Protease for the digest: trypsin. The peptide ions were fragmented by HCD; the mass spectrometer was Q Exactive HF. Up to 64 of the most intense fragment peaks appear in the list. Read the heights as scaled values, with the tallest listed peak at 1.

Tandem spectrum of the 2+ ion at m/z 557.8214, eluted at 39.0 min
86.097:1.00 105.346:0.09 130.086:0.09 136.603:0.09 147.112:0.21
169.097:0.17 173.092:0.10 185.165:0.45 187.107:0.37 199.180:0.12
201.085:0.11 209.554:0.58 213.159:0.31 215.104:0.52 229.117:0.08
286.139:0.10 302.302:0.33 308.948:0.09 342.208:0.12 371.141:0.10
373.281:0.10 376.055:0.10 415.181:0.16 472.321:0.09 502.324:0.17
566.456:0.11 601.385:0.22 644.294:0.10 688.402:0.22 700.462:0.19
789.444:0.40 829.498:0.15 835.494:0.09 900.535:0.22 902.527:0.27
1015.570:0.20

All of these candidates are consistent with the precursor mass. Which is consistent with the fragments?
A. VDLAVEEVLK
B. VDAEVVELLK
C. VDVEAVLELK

B fits best.

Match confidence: 0.99
Marked peaks: {"Imm-L/I": 86.097, "y1-17": 130.086, "y1": 147.112, "int AE-28": 173.092, "a2": 187.107, "int AE": 201.085, "b2": 215.104, "int EV": 229.117, "b3": 286.139, "y3": 373.281, "b4": 415.181, "y4": 502.324, "y5": 601.385, "y6": 700.462, "y7": 829.498, "y8": 900.535, "y9": 1015.570}